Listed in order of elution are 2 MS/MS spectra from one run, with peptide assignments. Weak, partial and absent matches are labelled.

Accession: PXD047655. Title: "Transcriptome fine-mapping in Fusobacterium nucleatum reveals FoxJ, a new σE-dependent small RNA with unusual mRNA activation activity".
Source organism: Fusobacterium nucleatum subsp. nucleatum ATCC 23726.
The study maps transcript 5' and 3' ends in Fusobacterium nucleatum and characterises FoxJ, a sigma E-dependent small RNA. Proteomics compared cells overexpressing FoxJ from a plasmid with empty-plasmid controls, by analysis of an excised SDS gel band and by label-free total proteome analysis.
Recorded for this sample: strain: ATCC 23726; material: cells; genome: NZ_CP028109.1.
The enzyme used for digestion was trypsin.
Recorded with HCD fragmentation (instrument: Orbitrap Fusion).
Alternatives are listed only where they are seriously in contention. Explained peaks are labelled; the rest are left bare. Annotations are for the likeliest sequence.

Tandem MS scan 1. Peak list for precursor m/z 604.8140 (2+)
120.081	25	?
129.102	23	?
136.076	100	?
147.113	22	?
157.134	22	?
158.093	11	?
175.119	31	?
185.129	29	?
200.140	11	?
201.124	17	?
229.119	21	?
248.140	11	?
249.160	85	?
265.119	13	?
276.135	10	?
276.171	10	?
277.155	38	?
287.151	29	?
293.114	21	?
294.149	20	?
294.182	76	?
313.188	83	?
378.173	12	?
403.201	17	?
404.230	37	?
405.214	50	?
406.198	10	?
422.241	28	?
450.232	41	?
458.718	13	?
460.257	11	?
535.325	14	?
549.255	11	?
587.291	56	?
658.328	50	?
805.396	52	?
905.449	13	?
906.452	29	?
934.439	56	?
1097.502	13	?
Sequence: none found
Part of the spectrum fits: LYEFAHSTSR (2+), giving y1 175.12, b2 277.16, b3 406.20, y4 450.23, y5 587.29, y6 658.33, y7 805.40, y8 934.44, y9 1097.50

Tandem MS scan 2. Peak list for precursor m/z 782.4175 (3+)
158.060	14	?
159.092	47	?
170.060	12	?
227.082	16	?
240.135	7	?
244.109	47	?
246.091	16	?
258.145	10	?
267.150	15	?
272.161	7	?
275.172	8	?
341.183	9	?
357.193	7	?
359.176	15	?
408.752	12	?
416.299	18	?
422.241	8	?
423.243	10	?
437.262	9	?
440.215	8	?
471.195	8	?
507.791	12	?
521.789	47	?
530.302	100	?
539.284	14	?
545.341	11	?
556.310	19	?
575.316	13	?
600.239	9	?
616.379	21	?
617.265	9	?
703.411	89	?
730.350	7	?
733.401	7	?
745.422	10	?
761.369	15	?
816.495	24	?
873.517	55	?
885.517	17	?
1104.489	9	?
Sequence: none found